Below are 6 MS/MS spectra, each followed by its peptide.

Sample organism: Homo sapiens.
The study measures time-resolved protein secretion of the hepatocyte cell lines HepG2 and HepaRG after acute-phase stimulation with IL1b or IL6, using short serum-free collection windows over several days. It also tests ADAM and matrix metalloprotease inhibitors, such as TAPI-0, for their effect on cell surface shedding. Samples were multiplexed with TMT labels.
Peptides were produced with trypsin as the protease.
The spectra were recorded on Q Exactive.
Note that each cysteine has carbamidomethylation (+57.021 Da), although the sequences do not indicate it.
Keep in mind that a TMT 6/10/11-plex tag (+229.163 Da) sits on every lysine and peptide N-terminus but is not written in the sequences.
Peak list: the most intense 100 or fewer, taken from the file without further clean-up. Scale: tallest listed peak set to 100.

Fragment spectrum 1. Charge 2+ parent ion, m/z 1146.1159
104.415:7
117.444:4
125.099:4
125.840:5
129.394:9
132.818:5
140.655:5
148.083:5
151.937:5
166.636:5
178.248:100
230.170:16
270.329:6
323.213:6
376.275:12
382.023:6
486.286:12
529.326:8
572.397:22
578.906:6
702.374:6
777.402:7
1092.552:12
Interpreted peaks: 376.275 y1 +K, 572.397 y3 +PV, 486.286 b3 +AAN, 777.402 b6 +AYG, 1092.552 b9 +ISD, 702.374 b5-H2O, 230.170 intact tag
Candidate: AANAYGISDPSQISDPVK
Certainty: very likely
Also possible: none
Chemical formula: C95[13C]8H165N23[15N]2O33
Protein: Roundabout homolog 1 (ROBO1, Q9Y6N7)
Location: 636-653

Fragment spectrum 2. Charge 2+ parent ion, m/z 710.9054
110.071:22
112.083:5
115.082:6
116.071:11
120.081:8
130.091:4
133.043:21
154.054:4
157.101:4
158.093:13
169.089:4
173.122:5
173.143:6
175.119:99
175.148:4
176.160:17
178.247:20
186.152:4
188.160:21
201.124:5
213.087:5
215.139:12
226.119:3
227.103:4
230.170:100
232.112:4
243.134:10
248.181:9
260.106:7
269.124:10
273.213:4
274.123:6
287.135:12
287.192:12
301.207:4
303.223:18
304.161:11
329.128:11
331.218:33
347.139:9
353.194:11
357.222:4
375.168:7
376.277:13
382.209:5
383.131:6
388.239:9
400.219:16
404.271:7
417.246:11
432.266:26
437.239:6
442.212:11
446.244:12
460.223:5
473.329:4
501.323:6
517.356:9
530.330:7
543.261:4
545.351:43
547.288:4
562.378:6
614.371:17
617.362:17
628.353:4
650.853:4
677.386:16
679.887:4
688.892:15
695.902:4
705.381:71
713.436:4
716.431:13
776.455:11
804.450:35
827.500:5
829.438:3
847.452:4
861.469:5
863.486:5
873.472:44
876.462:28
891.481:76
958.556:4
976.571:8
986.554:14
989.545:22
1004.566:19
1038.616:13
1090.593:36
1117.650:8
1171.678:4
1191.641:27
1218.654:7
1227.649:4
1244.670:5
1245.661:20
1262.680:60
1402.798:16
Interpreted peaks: 175.119 y1 +R, 304.161 y2 +E, 417.246 y3 +L, 530.330 y4 +I, 617.362 y5 +S, 716.431 y6 +V, 876.462 y7 +C, 989.545 y8 +L, 1090.593 y9 +T, 331.218 b1 +T, 432.266 b2 +T, 545.351 b3 +L, 705.381 b4 +C, 804.450 b5 +V, 891.481 b6 +S, 1004.566 b7 +I, 1117.650 b8 +L, 158.093 y1-NH3, 287.135 y2-NH3, 400.219 y3-NH3, 873.472 b6-H2O, 986.554 b7-H2O, 303.223 a1, 404.271 a2, 517.356 a3, 677.386 a4, 776.455 a5, 863.486 a6, 976.571 a7, 201.124 internal-SI, 215.139 internal-TL, 232.112 internal-CV-CO, 243.134 internal-LE, 260.106 internal-CV, 274.123 internal-LC, 329.128 internal-CVS-H2O, 347.139 internal-CVS, 375.168 internal-TLC, 460.223 internal-LCVS, 133.043 imm(C(cam)), 230.170 intact tag
Candidate: TTLCVSILER
Certainty: near certain
Also possible: none
Chemical formula: C58[13C]4H110N15[15N]O19S
Protein: 26S proteasome non-ATPase regulatory subunit 5 (PSMD5, Q16401)
Location: 61-70

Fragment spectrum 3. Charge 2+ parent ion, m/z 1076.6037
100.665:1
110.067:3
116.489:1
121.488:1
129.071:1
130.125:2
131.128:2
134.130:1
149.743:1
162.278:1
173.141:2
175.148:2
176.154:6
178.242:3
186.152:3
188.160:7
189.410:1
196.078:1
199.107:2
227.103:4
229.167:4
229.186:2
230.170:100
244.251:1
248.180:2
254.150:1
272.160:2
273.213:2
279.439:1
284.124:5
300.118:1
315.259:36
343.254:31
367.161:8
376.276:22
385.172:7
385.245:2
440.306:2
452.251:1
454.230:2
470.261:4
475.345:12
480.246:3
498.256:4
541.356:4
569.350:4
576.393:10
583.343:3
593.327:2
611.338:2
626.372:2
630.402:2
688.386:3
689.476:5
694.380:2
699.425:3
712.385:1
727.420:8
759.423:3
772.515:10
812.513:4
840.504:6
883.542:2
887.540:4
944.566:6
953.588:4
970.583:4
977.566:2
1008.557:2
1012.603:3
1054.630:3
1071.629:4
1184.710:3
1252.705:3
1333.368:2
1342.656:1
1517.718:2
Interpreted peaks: 376.276 y1 +K, 475.345 y2 +V, 576.393 y3 +T, 689.476 y4 +L, 343.254 b1 +I, 440.306 b2 +P, 569.350 b3 +E, 626.372 b4 +G, 727.420 b5 +T, 840.504 b6 +I, 953.588 b7 +L, 1054.630 b8 +T, 772.515 y5-CH4SO, 887.540 y6-CH4SO, 1252.705 b10-CH4SO, 315.259 a1, 541.356 a3, 699.425 a5, 812.513 a6, 254.150 internal-GTI-H2O, 272.160 internal-GTI, 284.124 internal-PEG, 385.172 internal-PEGT, 385.245 internal-GTIL, 498.256 internal-PEGTI, 611.338 internal-PEGTIL, 230.170 intact tag
Candidate: IPEGTILTM(+15.99)DM(+15.99)LTVK
Certainty: near certain
Also possible: none
Chemical formula: C89[13C]8H168N18[15N]2O29S2
Protein: N-acetylneuraminate-9-phosphate synthase (NANS, Q9NR45)
Location: 301-315

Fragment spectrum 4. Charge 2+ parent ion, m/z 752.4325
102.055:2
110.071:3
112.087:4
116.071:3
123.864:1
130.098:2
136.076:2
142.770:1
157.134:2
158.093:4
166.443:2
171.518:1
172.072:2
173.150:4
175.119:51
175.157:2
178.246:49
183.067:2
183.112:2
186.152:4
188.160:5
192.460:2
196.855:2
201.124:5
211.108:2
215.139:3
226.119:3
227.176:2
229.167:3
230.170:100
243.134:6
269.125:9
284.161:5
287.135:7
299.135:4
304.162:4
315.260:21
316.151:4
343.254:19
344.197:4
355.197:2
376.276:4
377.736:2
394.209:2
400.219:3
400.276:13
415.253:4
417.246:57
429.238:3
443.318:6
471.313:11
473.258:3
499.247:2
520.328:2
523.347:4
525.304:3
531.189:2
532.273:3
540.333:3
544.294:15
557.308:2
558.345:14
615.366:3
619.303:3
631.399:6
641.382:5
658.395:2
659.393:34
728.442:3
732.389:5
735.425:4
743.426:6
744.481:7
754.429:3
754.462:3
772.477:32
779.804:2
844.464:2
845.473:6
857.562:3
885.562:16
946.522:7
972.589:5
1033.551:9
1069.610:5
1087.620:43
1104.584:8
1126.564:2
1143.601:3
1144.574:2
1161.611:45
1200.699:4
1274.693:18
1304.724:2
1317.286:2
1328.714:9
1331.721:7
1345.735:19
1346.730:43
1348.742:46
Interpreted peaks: 175.119 y1 +R, 304.162 y2 +E, 417.246 y3 +I, 532.273 y4 +D, 619.303 y5 +S, 732.389 y6 +L, 845.473 y7 +L, 946.522 y8 +T, 1033.551 y9 +S, 1104.584 y10 +A, 1161.611 y11 +G, 343.254 b1 +I, 400.276 b2 +G, 471.313 b3 +A, 558.345 b4 +S, 659.393 b5 +T, 772.477 b6 +L, 885.562 b7 +L, 972.589 b8 +S, 1087.620 b9 +D, 1200.699 b10 +I, 158.093 y1-NH3, 287.135 y2-NH3, 400.219 y3-NH3, 1143.601 y11-H2O, 540.333 b4-H2O, 641.382 b5-H2O, 754.462 b6-H2O, 1069.610 b9-H2O, 315.260 a1, 443.318 a3, 631.399 a5, 744.481 a6, 857.562 a7, 743.426 precursor-H2O++, 183.112 internal-LS-H2O, 201.124 internal-LS, 215.139 internal-TL, 227.176 internal-LL, 243.134 internal-IE, 316.151 internal-LSD, 415.253 internal-STLL, 429.238 internal-LLSD, 102.055 imm(E), 112.087 imm(R-NH3), 230.170 intact tag
Candidate: IGASTLLSDIER
Certainty: near certain
Also possible: none
Chemical formula: C62[13C]4H115N16[15N]O22
Protein: Deoxyribose-phosphate aldolase (DERA, Q9Y315)
Location: 288-299

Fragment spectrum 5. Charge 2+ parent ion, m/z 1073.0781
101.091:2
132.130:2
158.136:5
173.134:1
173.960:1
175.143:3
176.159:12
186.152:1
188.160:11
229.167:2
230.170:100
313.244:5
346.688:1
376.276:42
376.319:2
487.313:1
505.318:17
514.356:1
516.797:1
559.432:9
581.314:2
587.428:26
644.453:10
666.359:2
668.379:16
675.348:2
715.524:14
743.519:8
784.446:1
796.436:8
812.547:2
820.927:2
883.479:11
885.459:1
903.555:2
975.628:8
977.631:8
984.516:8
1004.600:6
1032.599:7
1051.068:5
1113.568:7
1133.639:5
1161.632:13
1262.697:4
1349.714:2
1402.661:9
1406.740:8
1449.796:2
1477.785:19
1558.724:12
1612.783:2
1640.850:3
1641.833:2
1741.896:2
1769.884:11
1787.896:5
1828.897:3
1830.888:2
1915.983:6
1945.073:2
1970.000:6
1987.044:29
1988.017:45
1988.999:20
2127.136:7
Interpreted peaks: 376.276 y1 +K, 505.318 y2 +E, 668.379 y3 +Y, 796.436 y5 +GA, 883.479 y6 +S, 984.516 y7 +T, 1113.568 y8 +E, 1402.661 y10 +CE, 1558.724 y12 +GV, 587.428 b1 +K, 644.453 b2 +G, 743.519 b3 +V, 903.555 b4 +C, 1032.599 b5 +E, 1161.632 b6 +E, 581.314 b6++, 1262.697 b7 +T, 1349.714 b8 +S, 675.348 b8++, 1406.740 b9 +G, 1477.785 b10 +A, 1640.850 b11 +Y, 820.927 b11++, 1769.884 b12 +E, 885.459 b12++, 487.313 y2-H2O, 666.359 b8-H2O++, 559.432 a1, 715.524 a3, 1004.600 a5, 1133.639 a6, 1741.896 a12, 230.170 intact tag
Candidate: KGVCEETSGAYEK
Certainty: near certain
Also possible: none
Chemical formula: C84[13C]12H156N19[15N]3O30S
Protein: Protein AMBP (AMBP, P02760)
Location: 88-100

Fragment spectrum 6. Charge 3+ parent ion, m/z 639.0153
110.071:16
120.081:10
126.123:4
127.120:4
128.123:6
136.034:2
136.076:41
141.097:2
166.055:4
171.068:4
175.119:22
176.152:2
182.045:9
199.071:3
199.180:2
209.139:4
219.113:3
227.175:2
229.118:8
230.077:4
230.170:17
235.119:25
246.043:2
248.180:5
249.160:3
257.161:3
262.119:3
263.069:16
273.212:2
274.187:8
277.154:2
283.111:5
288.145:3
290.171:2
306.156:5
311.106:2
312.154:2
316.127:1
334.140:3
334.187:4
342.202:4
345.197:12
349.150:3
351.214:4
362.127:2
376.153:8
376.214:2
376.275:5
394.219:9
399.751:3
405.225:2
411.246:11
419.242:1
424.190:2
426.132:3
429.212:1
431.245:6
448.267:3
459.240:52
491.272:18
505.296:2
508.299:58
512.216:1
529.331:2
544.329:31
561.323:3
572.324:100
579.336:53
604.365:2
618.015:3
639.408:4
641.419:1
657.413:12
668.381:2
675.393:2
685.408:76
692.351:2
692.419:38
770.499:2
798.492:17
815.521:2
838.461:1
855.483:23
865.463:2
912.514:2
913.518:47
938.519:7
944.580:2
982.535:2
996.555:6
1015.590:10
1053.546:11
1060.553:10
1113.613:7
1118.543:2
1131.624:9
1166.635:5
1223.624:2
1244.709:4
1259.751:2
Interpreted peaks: 175.119 y1 +R, 274.187 y2 +V, 411.246 y3 +H, 508.299 y4 +P, 579.336 y5 +A, 290.171 y5++, 692.419 y6 +L, 855.483 y7 +Y, 345.197 b1 +D, 459.240 b2 +N, 572.324 b3 +L, 685.408 b4 +L, 798.492 b5 +L, 913.518 b6 +D, 1060.553 b7 +M(+15.99), 1223.624 b8 +Y, 257.161 y2-NH3, 394.219 y3-NH3, 491.272 y4-NH3, 675.393 y6-NH3, 838.461 y7-NH3, 938.519 y8-CH4SO, 1053.546 y9-CH4SO, 1166.635 y10-CH4SO, 668.381 b4-NH3, 996.555 b7-CH4SO, 431.245 a2, 544.329 a3, 657.413 a4, 770.499 a5, 199.180 internal-LL-CO, 227.175 internal-LL, 229.118 internal-LD, 235.119 internal-PH, 249.160 internal-YL-CO, 263.069 internal-DM(+15.99), 277.154 internal-YL, 283.111 internal-M(+15.99)Y-CO, 306.156 internal-APH, 311.106 internal-M(+15.99)Y, 334.187 internal-PHV, 342.202 internal-LLD, 376.153 internal-LDM(+15.99), 405.225 internal-APHV, 419.242 internal-LAPH, 424.190 internal-M(+15.99)YL, 426.132 internal-DM(+15.99)Y, 110.071 imm(H), 136.076 imm(Y), 230.170 intact tag, 126.123 tag reporter, 127.120 tag reporter, 128.123 tag reporter
Candidate: DNLLLDM(+15.99)YLAPHVR
Certainty: near certain
Also possible: none
Chemical formula: C83[13C]4H140N21[15N]O24S
Protein: COP9 signalosome complex subunit 1 (GPS1, Q13098)
Location: 350-363